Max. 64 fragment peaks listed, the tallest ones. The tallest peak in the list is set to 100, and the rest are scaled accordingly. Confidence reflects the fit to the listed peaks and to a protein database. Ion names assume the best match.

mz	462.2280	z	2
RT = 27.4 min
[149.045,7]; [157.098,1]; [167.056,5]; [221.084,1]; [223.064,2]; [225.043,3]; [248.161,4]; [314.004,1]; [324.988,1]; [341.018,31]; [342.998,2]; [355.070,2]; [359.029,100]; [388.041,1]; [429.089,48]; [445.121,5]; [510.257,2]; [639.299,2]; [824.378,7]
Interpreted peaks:
y7: 824.38
y2: 248.16
y5: 639.30
y4: 510.26
b2: 157.10
Potential peptides: {"VGQEFDTK": "90%"}
Modified residues: none; Chemical formula: C40H62N10O15; Matched intensity: 7%; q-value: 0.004; Source protein: Small ribosomal subunit protein bS1 (rpsA, Q8CWR9); Location: 150-157; Neutral mass: 922.441 Da; Peptide ends: one end was not made by the enzyme; Residues whose order the peaks leave open: F5-D6, T7-K8

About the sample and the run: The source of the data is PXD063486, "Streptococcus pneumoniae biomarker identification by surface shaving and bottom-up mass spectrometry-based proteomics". Organism of origin: Streptococcus pneumoniae. Sample details: strain: CCUG 17113; material: intact cells (surface-shaved peptides); medium: Columbia agar with 5% horse blood; time: 18 h (stationary phase); extract: trypsin surface shaving; method: Orbitrap Fusion Lumos, DDA. The peptides result from digestion with trypsin.